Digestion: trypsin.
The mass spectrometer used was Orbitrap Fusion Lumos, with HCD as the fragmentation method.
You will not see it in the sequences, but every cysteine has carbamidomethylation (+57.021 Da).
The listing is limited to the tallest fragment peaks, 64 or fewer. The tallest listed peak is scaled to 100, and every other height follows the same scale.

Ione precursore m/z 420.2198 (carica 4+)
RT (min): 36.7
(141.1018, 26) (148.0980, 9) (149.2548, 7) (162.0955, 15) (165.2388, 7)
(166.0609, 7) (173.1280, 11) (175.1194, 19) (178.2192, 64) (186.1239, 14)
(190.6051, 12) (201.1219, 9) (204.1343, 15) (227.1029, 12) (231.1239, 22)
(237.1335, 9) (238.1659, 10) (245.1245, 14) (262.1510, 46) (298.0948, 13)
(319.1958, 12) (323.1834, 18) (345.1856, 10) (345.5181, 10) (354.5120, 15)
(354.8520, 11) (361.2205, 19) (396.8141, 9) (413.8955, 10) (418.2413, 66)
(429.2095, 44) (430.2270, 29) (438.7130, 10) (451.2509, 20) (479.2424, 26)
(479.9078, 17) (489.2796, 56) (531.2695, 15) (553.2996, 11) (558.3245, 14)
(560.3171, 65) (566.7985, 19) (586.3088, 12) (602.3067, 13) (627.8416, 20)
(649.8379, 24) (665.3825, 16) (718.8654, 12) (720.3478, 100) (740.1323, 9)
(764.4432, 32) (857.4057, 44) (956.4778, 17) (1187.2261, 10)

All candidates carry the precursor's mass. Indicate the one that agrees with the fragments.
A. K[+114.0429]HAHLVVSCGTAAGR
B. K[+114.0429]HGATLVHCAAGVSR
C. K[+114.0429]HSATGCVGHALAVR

Answer: B
Matching b and y ions: 5 for A, 13 for B and 4 for C.

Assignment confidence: 99%
Peaks accounted for: {"175.1194": "y1", "190.6051": "b2^2", "237.1335": "internal VH", "245.1245": "y2-17", "262.1510": "y2", "361.2205": "y3", "418.2413": "y4", "429.2095": "y8^2", "479.2424": "y14^3", "489.2796": "y5", "560.3171": "y6", "649.8379": "y13^2", "720.3478": "y7", "857.4057": "y8", "956.4778": "y9"}